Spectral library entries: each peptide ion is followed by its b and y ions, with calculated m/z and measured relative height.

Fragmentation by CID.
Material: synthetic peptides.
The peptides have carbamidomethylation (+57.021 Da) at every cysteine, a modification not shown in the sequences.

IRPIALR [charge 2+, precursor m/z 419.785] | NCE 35
175.119 19 y1
236.666 2 y4^2+
270.192 29 b2
285.192 8 y5^2+
288.203 2 y2
332.729 1 b6^2+
359.240 5 y3
363.243 7 y6^2+
367.245 2 b3
472.324 2 y4
480.329 3 b4
551.366 14 b5
569.377 100 y5
664.450 24 b6

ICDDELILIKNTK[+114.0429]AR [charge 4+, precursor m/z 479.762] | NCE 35
175.119 1 y1
197.119 2 y4^3+
235.133 1 y5^3+
246.156 8 y2
274.122 1 b2
295.174 1 y4^2+
315.526 1 y7^3+
389.149 1 b3
428.610 5 y10^3+
488.294 4 y3
504.176 2 b4
529.327 100 y8^2+
548.309 7 y13^3+
557.631 2 b13^3+
585.870 53 y9^2+
589.342 6 y4
601.652 23 y14^3+
633.218 29 b5
642.411 3 y10^2+
703.385 28 y5
706.933 1 y11^2+
714.874 1 b12^2+
746.303 70 b6
831.480 2 y6
859.387 22 b7
972.471 2 b8

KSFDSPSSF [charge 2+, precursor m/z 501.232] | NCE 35
166.086 39 y1
216.134 2 b2
253.118 37 y2
340.150 3 y3
363.203 6 b3
418.693 9 b8^2+
437.203 57 y4
478.230 42 b4
524.235 26 y5
565.262 51 b5
639.262 6 y6
662.314 5 b6
749.346 57 b7
786.330 4 y7
836.378 100 b8

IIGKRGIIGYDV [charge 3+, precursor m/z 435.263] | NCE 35
233.113 2 y2
396.177 9 y3
426.295 1 b8^2+
536.337 5 b10^2+
539.306 8 y10^2+
593.851 100 b11^2+
595.848 3 y11^2+

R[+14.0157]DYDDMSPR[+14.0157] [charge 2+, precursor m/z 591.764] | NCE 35
189.135 3 y1
286.187 11 y2
373.219 2 y3
449.214 2 b3
504.260 100 y4
564.241 51 b4
619.287 42 y5
679.268 91 b5
734.314 2 y6
810.309 5 b6
897.377 28 y7
994.393 5 b8
1012.404 10 y8

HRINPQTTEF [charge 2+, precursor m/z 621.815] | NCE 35
294.167 6 b2
295.129 3 y2
373.706 4 b6^2+
396.177 4 y3
407.251 4 b3
424.230 8 b7^2+
474.754 14 b8^2+
497.224 4 y4
521.294 47 b4
539.275 100 b9^2+
722.336 25 y6
746.406 18 b6
836.378 2 y7
847.453 14 b7
948.501 8 b8
949.463 4 y8
1077.544 2 b9
1105.564 1 y9

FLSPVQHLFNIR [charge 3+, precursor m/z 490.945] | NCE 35
261.160 14 b2
348.192 4 b3
562.322 12 y9^2+
605.838 100 y10^2+
662.398 4 y5

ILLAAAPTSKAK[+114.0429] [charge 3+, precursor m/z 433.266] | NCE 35
227.175 69 b2
261.156 2 y1
332.193 2 y2
340.259 16 b3
373.214 40 y6^2+
408.732 12 y7^2+
411.297 10 b4
444.251 7 y8^2+
460.288 2 y3
479.769 28 y9^2+
482.334 6 b5
483.803 2 b10^2+
519.321 1 b11^2+
536.311 100 y10^2+
547.320 5 y4
553.371 12 b6
592.854 14 y11^2+
648.367 3 y5
745.420 10 y6